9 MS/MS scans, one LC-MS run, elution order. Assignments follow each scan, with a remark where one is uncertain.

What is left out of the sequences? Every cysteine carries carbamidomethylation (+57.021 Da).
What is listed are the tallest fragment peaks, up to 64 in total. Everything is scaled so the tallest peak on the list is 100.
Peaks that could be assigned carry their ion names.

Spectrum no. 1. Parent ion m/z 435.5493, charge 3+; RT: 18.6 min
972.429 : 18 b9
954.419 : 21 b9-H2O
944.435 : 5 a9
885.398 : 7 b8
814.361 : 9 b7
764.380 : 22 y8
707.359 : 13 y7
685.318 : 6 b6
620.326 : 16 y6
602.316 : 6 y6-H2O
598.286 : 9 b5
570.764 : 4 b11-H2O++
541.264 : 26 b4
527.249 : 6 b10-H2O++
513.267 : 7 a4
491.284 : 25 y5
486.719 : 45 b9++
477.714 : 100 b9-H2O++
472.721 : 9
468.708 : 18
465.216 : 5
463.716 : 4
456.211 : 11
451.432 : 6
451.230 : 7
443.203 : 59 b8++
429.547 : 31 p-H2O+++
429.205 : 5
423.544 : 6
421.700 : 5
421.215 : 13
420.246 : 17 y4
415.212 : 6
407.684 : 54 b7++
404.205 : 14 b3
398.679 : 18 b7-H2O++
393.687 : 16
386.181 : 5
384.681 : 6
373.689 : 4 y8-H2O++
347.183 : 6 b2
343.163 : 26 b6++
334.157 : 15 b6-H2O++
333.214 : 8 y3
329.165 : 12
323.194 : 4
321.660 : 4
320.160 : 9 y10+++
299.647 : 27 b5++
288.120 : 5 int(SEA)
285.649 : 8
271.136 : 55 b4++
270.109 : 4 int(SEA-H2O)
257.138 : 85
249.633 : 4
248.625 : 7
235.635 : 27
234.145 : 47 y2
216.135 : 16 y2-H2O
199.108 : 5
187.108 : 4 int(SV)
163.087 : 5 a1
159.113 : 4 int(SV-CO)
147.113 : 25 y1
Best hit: [Carbamyl]-FRGHGSEASVSK [85%]

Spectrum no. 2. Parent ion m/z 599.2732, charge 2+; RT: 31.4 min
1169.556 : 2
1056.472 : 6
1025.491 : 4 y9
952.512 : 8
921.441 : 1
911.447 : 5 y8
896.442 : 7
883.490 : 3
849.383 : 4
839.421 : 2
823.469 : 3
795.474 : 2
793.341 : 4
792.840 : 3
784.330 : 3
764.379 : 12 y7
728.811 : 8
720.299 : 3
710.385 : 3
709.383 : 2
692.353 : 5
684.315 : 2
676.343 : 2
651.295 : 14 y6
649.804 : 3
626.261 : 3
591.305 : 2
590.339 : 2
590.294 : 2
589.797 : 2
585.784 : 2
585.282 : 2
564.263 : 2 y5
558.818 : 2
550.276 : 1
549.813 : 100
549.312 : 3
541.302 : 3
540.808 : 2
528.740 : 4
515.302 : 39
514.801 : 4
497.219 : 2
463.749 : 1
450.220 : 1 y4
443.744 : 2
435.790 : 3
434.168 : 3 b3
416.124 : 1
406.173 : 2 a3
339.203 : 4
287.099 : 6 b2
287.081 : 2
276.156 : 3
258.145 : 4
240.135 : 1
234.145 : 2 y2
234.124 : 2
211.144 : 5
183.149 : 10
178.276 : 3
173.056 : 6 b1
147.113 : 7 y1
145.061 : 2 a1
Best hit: [Carbamyl]-ENFLSNSESK [90%]

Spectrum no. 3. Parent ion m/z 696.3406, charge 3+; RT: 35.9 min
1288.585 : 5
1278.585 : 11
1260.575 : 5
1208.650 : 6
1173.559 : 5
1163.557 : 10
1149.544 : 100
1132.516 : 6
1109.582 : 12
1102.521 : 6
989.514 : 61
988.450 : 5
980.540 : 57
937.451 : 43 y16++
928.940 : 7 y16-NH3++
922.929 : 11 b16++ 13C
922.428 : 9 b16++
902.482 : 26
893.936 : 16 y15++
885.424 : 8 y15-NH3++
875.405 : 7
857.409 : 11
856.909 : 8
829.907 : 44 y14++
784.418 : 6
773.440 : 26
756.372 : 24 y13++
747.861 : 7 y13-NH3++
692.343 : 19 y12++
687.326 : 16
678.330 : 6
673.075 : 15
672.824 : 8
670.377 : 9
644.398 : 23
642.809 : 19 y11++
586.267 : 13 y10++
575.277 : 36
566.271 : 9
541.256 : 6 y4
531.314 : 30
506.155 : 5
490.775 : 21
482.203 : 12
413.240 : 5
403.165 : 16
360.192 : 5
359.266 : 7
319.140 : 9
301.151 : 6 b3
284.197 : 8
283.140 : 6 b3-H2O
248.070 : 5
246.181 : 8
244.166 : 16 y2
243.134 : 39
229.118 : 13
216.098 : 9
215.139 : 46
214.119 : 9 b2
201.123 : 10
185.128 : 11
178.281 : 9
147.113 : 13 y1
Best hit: [Carbamyl]-GISQFQVLGSQSRDCHPK [70%]

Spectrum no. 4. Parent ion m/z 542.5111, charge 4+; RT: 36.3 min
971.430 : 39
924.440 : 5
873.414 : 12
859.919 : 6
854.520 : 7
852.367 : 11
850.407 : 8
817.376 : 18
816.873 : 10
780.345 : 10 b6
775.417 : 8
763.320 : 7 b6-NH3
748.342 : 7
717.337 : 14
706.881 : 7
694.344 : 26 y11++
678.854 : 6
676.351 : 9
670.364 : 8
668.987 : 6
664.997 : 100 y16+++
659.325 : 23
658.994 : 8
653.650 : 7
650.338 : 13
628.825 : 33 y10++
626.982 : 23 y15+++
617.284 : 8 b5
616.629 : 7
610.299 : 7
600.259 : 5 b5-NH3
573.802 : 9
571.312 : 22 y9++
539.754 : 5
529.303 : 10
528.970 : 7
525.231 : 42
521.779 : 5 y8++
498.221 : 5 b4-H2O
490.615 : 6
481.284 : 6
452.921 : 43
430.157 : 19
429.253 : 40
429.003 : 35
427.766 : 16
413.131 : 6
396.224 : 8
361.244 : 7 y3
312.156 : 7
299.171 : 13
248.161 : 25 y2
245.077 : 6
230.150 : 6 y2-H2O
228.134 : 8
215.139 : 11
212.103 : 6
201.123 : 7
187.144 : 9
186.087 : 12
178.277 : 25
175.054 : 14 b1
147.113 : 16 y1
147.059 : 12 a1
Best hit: [Carbamyl]-MNARTYMDVMREQHLTK [90%]

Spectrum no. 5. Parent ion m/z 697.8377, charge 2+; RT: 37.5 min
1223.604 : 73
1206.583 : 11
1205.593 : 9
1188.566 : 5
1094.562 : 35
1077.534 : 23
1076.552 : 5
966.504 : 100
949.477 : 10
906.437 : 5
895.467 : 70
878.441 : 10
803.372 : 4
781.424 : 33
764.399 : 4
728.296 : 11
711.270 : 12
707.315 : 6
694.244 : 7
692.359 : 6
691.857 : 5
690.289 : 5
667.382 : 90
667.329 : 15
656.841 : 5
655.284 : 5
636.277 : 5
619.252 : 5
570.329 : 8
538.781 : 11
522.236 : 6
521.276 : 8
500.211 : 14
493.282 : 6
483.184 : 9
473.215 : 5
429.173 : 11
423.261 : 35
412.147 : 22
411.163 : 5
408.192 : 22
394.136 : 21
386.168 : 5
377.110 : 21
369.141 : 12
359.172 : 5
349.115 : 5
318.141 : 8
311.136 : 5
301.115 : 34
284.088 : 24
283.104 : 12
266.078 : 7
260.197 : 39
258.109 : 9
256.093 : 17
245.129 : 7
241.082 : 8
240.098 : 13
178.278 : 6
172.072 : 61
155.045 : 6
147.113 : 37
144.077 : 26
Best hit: no confident match

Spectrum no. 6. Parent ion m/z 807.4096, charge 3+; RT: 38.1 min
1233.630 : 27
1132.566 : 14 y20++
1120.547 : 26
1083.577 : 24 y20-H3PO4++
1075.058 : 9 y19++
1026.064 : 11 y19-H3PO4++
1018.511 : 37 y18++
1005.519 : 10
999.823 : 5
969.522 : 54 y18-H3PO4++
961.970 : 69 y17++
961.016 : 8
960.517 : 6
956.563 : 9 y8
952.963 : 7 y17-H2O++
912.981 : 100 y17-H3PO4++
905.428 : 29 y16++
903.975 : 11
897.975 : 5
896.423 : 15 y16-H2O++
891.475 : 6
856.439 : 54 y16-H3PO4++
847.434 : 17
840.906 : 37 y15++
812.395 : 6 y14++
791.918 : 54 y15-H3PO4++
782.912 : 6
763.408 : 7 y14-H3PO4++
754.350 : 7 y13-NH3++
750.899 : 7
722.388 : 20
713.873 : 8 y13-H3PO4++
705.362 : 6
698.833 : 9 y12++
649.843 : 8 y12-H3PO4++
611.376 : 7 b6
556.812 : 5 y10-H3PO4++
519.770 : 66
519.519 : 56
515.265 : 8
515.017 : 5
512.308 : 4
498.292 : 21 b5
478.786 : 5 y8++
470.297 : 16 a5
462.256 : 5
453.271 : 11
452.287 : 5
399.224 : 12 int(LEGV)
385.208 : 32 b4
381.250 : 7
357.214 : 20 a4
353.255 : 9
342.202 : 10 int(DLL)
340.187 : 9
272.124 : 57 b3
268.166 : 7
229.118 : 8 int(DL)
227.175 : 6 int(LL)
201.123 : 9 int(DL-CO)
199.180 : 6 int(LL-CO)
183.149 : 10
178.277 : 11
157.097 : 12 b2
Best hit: GVDLLLEGVQGESS[Phospho]PTRREAVK [75%] / GVDLLLEGVQGES[Phospho]SPTRREAVK [25%]

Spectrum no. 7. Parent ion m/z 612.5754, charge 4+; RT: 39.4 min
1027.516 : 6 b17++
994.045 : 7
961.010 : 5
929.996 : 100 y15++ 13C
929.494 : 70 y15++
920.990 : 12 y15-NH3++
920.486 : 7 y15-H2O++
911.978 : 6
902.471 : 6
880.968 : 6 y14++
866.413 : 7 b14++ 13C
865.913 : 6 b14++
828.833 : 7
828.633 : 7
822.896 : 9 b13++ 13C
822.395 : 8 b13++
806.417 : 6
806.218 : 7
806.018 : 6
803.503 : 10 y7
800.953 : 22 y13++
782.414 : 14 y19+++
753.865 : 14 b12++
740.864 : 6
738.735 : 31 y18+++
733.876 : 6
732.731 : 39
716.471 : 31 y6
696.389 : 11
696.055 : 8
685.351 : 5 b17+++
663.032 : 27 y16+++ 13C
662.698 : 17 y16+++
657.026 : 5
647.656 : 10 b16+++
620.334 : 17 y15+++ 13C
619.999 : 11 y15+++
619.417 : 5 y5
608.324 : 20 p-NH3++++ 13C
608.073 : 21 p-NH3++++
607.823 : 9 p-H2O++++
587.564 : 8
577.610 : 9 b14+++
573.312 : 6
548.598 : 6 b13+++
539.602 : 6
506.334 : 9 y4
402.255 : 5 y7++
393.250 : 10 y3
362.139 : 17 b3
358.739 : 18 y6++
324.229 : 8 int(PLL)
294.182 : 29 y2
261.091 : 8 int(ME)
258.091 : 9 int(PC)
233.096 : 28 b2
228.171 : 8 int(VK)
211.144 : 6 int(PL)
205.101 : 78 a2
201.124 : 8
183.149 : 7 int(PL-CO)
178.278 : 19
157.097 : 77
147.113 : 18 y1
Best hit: TMEVKPCPFRPYHSPLLVFK picked at isotope +1 [99%]

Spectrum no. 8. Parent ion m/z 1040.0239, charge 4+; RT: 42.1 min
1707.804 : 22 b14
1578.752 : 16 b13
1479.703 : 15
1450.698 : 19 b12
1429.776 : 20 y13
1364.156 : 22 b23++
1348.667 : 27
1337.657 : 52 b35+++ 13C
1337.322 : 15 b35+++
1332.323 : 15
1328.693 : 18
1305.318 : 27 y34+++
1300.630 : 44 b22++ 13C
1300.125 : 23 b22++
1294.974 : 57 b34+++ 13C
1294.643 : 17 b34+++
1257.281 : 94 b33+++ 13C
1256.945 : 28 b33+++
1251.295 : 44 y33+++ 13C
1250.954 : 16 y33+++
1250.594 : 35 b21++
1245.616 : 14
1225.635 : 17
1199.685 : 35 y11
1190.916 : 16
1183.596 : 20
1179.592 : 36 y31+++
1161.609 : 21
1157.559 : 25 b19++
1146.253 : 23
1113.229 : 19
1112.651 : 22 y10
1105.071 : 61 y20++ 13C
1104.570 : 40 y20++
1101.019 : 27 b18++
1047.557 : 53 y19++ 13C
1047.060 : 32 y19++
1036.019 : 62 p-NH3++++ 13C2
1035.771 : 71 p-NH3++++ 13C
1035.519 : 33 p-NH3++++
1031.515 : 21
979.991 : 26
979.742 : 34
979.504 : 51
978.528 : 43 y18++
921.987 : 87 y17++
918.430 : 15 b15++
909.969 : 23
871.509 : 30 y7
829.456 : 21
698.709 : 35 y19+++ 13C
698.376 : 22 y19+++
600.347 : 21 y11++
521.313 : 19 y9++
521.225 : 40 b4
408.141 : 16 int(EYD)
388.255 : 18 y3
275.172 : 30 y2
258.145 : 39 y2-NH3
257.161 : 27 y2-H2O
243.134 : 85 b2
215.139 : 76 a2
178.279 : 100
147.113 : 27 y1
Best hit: LEYDVTVTRNQMQEQLDHLGEVQTESAGIQRAQIQK picked at isotope +1 [99%]

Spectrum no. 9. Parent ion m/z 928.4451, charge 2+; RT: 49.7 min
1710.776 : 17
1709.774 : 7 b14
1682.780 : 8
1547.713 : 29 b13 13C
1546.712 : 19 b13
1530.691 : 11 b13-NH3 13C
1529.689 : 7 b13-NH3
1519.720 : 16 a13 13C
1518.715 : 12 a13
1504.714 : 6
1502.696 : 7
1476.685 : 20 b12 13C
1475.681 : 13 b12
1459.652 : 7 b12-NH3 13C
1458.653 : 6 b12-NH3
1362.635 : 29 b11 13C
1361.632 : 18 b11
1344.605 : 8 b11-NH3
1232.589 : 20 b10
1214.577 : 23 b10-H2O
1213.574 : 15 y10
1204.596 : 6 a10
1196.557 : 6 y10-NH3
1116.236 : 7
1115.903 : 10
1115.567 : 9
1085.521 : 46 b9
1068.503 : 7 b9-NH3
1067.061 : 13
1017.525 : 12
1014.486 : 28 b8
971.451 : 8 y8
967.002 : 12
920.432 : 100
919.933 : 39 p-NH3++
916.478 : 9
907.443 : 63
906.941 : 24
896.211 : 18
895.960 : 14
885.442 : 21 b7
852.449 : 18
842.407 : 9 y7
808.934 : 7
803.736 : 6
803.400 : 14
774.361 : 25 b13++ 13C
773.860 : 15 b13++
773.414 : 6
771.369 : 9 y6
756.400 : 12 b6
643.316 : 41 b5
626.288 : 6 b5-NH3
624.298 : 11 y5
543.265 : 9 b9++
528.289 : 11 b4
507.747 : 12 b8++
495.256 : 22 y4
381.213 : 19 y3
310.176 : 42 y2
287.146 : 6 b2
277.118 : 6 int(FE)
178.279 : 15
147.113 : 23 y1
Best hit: [Carbamyl]-SRLQDLEEAFENAYK [65%]

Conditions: Organisms in this study: Homo sapiens and Mus musculus. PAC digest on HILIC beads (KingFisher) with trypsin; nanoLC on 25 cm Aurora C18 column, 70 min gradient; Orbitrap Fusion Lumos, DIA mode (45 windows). Proteins were cut into peptides with trypsin. Measured on Orbitrap Fusion Lumos (HCD).